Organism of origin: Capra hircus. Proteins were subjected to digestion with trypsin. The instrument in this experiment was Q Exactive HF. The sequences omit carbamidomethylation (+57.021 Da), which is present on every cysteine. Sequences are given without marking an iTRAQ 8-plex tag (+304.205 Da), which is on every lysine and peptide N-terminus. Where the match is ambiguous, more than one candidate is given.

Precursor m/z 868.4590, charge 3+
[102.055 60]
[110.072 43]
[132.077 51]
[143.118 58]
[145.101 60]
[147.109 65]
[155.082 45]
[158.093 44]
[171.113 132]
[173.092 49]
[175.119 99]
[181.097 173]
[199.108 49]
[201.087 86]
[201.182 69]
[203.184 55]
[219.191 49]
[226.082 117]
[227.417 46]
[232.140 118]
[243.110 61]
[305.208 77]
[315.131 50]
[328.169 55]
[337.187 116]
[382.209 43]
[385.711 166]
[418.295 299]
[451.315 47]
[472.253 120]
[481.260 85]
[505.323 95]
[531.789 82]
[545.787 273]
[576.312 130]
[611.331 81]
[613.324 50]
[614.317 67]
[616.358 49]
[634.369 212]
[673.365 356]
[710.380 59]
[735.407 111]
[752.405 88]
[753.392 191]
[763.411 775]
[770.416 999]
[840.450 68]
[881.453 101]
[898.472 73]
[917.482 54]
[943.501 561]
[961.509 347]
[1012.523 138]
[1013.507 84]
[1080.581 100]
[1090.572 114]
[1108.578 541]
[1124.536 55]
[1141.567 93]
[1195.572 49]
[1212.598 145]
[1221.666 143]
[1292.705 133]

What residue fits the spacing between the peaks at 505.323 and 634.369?
Delta = 129.046; match: glutamate (E) (residue mass 129.043).

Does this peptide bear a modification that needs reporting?
None to report.

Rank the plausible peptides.
LSEEPTFLAVAENQPPGTSVGR (prob. 0.99)

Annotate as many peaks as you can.
imm. E (102.06), internal AV-CO (143.12), internal PG (155.08), y1-NH3 (158.09), internal AV (171.11), internal AE-CO (173.09), y1 (175.12), internal PT-H2O (181.10), internal PT (199.11), internal AE (201.09), y2 (232.14), internal NQ (243.11), internal AEN (315.13), y7++ (337.19), y8++ (385.71), b1 (418.30), b2 (505.32), y6 (576.31), b3-H2O (616.36), b3 (634.37), y7 (673.37), y8-H2O (752.41), y8-NH3 (753.39), b4 (763.41), y8 (770.42), y9-NH3 (881.45), y9 (898.47), b6-H2O (943.50), b6 (961.51), y10 (1012.52), a7 (1080.58), b7-H2O (1090.57), b7 (1108.58), y11-NH3 (1124.54), y11 (1141.57), y12-NH3 (1195.57), y12 (1212.60), b8 (1221.67), b9 (1292.71)